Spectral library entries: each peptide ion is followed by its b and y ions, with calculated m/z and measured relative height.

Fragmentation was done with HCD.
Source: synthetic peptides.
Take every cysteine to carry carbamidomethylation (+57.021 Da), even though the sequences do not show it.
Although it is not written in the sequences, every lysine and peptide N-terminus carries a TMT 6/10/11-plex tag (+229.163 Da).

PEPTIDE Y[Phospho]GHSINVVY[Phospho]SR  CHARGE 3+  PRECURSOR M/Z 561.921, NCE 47
175.119|71 y1
262.151|16 y2
334.144|100 b3 2+
377.660|32 b4 2+
473.200|27 b1
491.223|11 b6 2+
505.181|26 y3
530.221|40 b2
604.249|38 y4
667.280|19 b3
703.317|18 y5
754.312|7 b4
817.360|25 y6
930.444|5 y7

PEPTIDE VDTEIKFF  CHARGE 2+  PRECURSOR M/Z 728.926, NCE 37
329.239|30 b1
444.266|83 b2
545.313|15 b3
572.853|62 b6 2+
646.387|41 b7 2+
670.413|50 y3
674.356|100 b4
783.497|32 y4
787.440|50 b5
912.539|14 y5
1013.587|51 y6
1128.614|41 y7

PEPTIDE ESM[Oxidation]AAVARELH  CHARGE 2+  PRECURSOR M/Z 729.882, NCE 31
156.077|100 y1
269.161|13 y2
359.213|55 b1
446.245|17 b2
531.284|11 b8 2+
554.305|8 y4
593.280|8 b3
595.805|29 b9 2+
625.342|15 y5
652.348|50 b10 2+
724.410|15 y6
735.354|10 b5
795.447|17 y7
834.423|14 b6
866.484|19 y8
1013.520|8 y9
1100.552|17 y10
1303.688|20 b10

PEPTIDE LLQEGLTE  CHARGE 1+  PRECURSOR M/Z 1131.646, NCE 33
249.108|7 y2
343.254|100 b1
456.338|88 b2
548.256|1 y5
584.397|79 b3
676.315|2 y6
713.440|81 b4
770.461|74 b5
789.399|2 y7
883.545|55 b6
984.593|26 b7

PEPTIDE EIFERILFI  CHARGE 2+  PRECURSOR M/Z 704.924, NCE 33
279.170|62 y2
359.213|58 b1
452.758|45 b5 2+
509.300|31 b6 2+
565.842|58 b7 2+
619.365|33 b3
639.376|100 b8 2+
661.440|31 y5
937.551|23 y7
1050.635|36 y8

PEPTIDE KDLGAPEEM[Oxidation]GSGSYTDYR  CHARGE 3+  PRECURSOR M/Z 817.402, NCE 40
175.119|18 y1
227.108|11 y3 2+
294.218|2 b1 2+
338.182|100 y2
351.731|53 b2 2+
408.273|10 b3 2+
436.784|33 b4 2+
453.209|4 y3
472.302|26 b5 2+
520.829|5 b6 2+
554.257|3 y4
585.350|18 b7 2+
587.428|5 b1
649.871|12 b8 2+
702.455|17 b2
717.320|4 y5
804.352|3 y6
815.539|6 b3
861.374|9 y7
872.561|18 b4
943.598|15 b5
948.406|5 y8
1005.427|14 y9
1169.693|2 b7
1298.736|1 b8

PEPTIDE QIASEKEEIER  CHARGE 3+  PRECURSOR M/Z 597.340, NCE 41
175.119|100 y1
304.162|8 y2
358.229|77 b1
417.246|27 y3
471.313|36 b2
516.798|13 y6 2+
542.350|24 b3
546.288|22 y4
558.345|21 b6 2+
581.319|3 y7 2+
622.866|35 b7 2+
624.835|8 y8 2+
629.382|12 b4
660.354|19 y9 2+
675.331|9 y5
687.387|65 b8 2+
716.896|26 y10 2+
743.930|13 b9 2+
758.425|17 b5
808.451|29 b10 2+
1032.589|4 y6
1161.631|4 y7
1248.663|7 y8
1319.700|11 y9
1432.785|6 y10

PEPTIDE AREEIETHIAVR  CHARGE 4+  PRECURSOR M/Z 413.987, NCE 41
175.119|79 y1
229.158|9 b2 2+
274.187|15 y2
293.679|13 b3 2+
298.187|6 y5 2+
301.207|8 b1
345.224|98 y3
358.200|100 b4 2+
414.742|17 b5 2+
458.309|68 y4
479.264|66 b6 2+
529.788|13 b7 2+
595.367|8 y5
598.317|2 b8 2+
696.415|2 y6
715.394|13 b4
825.458|2 y7
828.478|6 b5
957.520|13 b6
1058.568|2 b7

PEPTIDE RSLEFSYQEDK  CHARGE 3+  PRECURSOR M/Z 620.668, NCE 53
193.639|39 b1 2+
237.155|33 b2 2+
246.155|2 y2 2+
293.697|14 b3 2+
358.219|64 b4 2+
376.276|100 y1
386.271|28 b1
431.753|6 b5 2+
473.303|12 b2
475.269|5 b6 2+
491.303|32 y2
586.387|10 b3
620.345|15 y3
715.430|25 b4
748.404|3 y4
862.498|3 b5

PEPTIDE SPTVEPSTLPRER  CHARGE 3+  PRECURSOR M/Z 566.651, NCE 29
175.119|28 y1
279.161|8 y4 2+
304.162|4 y2
317.202|36 b1
335.703|4 y5 2+
386.227|3 y6 2+
429.743|2 y7 2+
460.263|2 y3
478.270|100 y8 2+
515.303|51 b3
542.791|5 y9 2+
557.315|22 y4
592.325|2 y10 2+
614.371|45 b4
642.849|2 y11 2+
670.399|6 y5
691.375|27 y12 2+
697.896|3 b11 2+
743.414|72 b5
762.417|11 b12 2+
840.466|2 b6
858.479|6 y7
927.498|2 b7
955.532|20 y8
1028.546|3 b8
1084.575|3 y9
1141.630|1 b9
1183.643|1 y10

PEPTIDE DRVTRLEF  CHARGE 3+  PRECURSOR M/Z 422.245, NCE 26
166.086|96 y1
251.153|68 b2 2+
345.197|71 b1
429.261|25 b5 2+
460.769|100 y7 2+
564.314|21 y4
665.362|54 y5
764.430|71 y6